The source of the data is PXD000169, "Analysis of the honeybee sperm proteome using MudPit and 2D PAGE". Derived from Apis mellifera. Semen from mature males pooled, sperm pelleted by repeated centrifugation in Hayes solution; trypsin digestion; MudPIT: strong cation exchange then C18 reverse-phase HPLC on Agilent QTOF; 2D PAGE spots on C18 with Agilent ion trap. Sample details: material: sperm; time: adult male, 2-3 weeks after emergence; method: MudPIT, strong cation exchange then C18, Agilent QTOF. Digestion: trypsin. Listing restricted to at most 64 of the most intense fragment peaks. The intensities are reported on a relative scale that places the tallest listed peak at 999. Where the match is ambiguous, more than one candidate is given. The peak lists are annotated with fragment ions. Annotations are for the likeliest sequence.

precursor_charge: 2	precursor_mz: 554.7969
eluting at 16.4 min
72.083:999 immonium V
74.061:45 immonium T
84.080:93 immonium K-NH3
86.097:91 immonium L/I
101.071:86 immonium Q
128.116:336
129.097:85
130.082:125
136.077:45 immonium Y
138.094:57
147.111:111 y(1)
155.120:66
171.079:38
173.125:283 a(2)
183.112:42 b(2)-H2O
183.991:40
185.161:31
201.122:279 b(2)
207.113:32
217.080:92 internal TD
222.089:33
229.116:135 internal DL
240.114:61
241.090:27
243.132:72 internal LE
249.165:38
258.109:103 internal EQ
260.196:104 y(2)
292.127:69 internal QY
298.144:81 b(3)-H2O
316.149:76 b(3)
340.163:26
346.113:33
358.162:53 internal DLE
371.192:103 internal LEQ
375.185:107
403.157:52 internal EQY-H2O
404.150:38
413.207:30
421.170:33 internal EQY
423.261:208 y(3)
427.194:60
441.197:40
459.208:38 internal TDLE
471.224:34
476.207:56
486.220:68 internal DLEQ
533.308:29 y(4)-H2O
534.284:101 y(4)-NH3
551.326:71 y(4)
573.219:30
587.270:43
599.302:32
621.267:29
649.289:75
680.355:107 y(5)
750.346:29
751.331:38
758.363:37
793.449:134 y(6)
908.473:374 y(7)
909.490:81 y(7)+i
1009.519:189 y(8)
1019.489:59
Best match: VTDLEQYLK
How sure: 99%
Formula: C50H81N11O17; Calculated mass: 1107.5812 Da; Matched intensity: 72%; Backbone bonds with an ion: 8 of 8; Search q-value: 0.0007; Source protein: Succinate dehydrogenase [ubiquinone] iron-sulfur subunit, mitochondrial (LOC551917, A0A7M7L1A5); Precursor neutral mass: 1107.579 Da; Cleavage: one end was not made by the enzyme; Order not fixed by the main ion series: none